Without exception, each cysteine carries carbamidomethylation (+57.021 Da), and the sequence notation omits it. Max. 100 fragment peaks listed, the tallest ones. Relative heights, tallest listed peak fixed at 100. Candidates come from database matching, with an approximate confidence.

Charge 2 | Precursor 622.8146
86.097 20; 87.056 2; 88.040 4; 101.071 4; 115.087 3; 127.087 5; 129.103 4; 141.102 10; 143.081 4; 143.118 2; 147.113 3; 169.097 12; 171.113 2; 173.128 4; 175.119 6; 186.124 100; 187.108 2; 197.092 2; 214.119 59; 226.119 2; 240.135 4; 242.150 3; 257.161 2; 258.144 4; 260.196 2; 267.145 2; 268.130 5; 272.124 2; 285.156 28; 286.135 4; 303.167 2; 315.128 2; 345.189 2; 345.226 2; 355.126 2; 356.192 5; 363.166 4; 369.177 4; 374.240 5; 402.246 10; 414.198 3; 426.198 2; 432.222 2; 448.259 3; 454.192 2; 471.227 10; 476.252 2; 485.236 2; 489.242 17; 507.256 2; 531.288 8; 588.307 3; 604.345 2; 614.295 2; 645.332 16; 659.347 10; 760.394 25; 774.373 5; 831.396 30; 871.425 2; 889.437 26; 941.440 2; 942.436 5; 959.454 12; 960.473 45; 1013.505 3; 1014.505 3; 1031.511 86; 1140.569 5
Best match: unknown
Neutral mass: 1243.615 Da

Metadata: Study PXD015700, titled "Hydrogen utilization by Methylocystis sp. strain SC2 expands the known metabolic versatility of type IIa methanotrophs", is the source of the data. The sample was sourced from Methylocystis hydrogenophila. The sample: strain: SC2; material: cells. The protease here was trypsin. Data were collected on Q Exactive.